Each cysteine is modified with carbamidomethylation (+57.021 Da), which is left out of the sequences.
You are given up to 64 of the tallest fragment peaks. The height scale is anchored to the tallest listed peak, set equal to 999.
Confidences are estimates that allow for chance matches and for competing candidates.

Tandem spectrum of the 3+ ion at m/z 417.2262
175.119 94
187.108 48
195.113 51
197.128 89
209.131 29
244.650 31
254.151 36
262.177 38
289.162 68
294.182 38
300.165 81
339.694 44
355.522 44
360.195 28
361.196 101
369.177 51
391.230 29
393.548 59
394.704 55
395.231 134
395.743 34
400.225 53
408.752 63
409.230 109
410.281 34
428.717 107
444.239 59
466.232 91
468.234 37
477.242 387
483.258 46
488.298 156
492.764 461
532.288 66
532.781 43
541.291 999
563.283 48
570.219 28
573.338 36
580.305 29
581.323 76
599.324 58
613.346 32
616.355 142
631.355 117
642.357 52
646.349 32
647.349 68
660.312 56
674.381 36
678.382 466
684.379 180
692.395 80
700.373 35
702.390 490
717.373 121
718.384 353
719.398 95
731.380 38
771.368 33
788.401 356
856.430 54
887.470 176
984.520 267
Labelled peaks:
y4^2: 209.131
y5 +A: 488.298
y5^2: 244.650
y6 +Q: 616.355
y7 +D: 731.380
y8 +G: 788.401
y8^2: 394.704
y9 +V: 887.470
y9^2: 444.239
y10 +P: 984.520
y10^2: 492.764
y11^2 +P: 541.291
y11^3: 361.196
y12^3 +P: 393.548
y6-NH3: 599.324
y6-NH3^2: 300.165
y8-NH3: 771.368
y11-H2O^2: 532.288
y11-NH3^2: 532.781
PP internal: 195.113
PV internal: 197.128
PVG internal: 254.151
PPV internal: 294.182
PVGD internal: 369.177
PPVGD internal: 466.232
PPPVGD internal: 563.283
Possible sequences:
1. APPPVGDQAGGRK (99%)
PTMs: none
Chemical formula: C53H88N18O17
Calculated mass: 1248.6575 Da
Bonds covered: 9 of 12
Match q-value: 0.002
Neutral mass: 1248.657 Da
Peptide ends: one end was not made by the enzyme
Order not shown by the fragments: G10-K13

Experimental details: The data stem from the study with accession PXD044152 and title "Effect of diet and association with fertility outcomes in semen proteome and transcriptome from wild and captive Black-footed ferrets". Source species: Mustela nigripes. Sample conditions: material: semen (pooled by diet group); method: C18 nanoLC 60 min, Orbitrap Exploris 480, data-dependent acquisition. For digestion, trypsin was used.